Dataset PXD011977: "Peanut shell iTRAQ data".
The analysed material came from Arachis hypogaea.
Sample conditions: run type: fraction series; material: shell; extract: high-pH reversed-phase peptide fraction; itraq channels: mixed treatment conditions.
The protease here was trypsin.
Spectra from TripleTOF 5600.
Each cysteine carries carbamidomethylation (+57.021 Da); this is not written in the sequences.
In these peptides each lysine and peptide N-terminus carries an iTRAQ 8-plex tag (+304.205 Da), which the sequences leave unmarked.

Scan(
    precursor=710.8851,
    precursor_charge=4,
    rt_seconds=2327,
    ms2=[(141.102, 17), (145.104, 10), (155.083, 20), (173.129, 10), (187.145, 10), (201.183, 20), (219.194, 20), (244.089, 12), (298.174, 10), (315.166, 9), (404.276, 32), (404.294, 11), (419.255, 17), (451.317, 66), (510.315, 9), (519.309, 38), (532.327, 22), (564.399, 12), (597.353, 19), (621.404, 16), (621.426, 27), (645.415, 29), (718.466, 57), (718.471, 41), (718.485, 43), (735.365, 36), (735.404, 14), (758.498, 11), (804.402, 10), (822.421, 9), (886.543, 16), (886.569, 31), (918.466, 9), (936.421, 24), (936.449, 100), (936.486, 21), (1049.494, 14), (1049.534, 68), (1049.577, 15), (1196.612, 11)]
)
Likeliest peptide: VDTDSNLFTTITVNEPAPGLK, probability 0.99
Calculated mass: 2839.5429 Da; Error: -11.1 ppm; Matched intensity: 49%; Bonds covered: 11 of 20; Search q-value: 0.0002; Species: Arachis hypogaea; Precursor neutral mass: 2839.511 Da
Fragment matches:
155.083	internal PG
315.166	internal SNL
404.276	b1+
451.317	y1+
519.309	b2+
564.399	y2+
621.426	y3+
718.471	y4+
804.402	b5-H2O+
822.421	b5+
886.569	y6+
936.449	b6+
1049.534	b7+
1196.612	b8+